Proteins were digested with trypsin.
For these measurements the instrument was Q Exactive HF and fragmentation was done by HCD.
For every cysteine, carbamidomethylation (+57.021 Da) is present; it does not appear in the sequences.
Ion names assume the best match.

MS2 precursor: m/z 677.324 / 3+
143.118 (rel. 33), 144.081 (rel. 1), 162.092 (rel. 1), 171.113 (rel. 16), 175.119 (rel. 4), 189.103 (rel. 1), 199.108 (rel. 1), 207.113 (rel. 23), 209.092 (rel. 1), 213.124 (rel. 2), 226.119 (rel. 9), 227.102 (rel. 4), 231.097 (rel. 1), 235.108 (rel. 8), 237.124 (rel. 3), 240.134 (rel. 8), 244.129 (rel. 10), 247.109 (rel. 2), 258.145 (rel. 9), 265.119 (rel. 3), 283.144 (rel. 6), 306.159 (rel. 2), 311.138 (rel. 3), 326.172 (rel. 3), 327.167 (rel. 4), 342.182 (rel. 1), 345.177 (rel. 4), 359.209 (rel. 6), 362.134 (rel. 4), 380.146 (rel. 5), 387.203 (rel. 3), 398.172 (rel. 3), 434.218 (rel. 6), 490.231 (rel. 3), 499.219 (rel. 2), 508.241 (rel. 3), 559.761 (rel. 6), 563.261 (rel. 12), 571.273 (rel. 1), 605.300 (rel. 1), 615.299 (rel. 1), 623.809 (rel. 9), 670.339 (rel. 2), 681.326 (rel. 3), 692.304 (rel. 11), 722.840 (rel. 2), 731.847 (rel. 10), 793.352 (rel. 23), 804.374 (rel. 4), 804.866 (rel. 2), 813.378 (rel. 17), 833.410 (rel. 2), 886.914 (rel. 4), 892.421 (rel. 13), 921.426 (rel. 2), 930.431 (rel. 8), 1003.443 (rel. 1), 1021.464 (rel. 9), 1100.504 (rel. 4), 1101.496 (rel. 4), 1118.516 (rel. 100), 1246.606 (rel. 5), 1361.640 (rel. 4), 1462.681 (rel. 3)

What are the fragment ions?
mz,ion
143.118,a2
171.113,b2
175.119,y1
199.108,PE-CO internal
207.113,SF-CO internal
209.092,PE-H2O internal
227.102,PE internal
231.097,TE internal
235.108,SF internal
237.124,YT-CO internal
240.134,b3-H2O
244.129,DK internal
247.109,YT-H2O internal
258.145,b3
265.119,YT internal
283.144,FY-CO internal
306.159,y2
311.138,FY internal
326.172,PEV internal
327.167,TDK-H2O internal
345.177,TDK internal
362.134,YTD-H2O internal
380.146,YTD internal
387.203,b4-H2O
398.172,SFY internal
434.218,y3
499.219,SFYT internal
508.241,YTDK internal
559.761,y9++
563.261,y4
615.299,y10-NH3++
623.809,y10++
681.326,y11++
692.304,y5
722.840,y12-H2O++
731.847,y12++
793.352,y6
804.374,y13-H2O++
804.866,y13-NH3++
813.378,y13++
886.914,y14++
892.421,y7
921.426,y15-H2O++
930.431,y15++
1021.464,y8
1100.504,y9-H2O
1101.496,y9-NH3
1118.516,y9
1246.606,y10
1361.640,y11
1462.681,y12

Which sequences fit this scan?
GLSFYTDKPEVTEEQMR
Confidence: 99%

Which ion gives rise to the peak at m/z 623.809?
The annotation at m/z 623.809 is y10++, which stands for the last 10 residues (KPEVTEEQMR), charge 2+.

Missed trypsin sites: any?
No, none.